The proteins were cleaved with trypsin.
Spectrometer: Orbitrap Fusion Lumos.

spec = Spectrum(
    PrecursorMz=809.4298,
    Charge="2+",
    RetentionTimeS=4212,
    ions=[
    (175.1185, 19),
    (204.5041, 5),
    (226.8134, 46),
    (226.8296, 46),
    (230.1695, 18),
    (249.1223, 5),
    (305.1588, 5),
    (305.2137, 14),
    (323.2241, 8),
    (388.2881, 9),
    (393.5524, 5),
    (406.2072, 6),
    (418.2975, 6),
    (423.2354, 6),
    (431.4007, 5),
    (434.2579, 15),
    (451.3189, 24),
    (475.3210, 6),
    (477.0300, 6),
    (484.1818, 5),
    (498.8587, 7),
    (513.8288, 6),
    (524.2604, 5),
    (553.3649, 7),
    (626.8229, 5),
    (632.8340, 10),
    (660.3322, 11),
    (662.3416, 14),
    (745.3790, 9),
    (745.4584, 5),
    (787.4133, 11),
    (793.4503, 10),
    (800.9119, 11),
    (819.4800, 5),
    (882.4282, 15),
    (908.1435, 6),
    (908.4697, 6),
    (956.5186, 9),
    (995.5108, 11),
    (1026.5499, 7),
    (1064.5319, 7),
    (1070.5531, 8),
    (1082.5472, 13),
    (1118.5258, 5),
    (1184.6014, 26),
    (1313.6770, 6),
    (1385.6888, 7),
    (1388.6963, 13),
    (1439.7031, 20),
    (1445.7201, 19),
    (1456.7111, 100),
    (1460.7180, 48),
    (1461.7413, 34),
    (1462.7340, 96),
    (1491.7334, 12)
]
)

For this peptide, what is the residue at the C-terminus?
R = arginine.

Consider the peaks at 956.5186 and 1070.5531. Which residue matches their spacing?
Observed 114.0345, residue mass 114.0429, matched to asparagine (N).

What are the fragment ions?
175.1185	y1
423.2354	y3
793.4503	y7
956.5186	y8
1070.5531	y9
1184.6014	y10
434.2579	b1
662.3416	b3
882.4282	b5
995.5108	b6
1082.5472	b7
305.1588	y2-NH3
406.2072	y3-NH3
1064.5319	b7-H2O
800.9119	parent-NH3^2
305.2137	cleaved tag

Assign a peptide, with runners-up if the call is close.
{"(+304.21)-ENNYGLSITFR": "almost certain"}

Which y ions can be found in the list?
y1, y3, y7, y8, y9 and y10.

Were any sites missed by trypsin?
No.

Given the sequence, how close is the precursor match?
m/z (calc) = 809.4314; error = -2.0 ppm.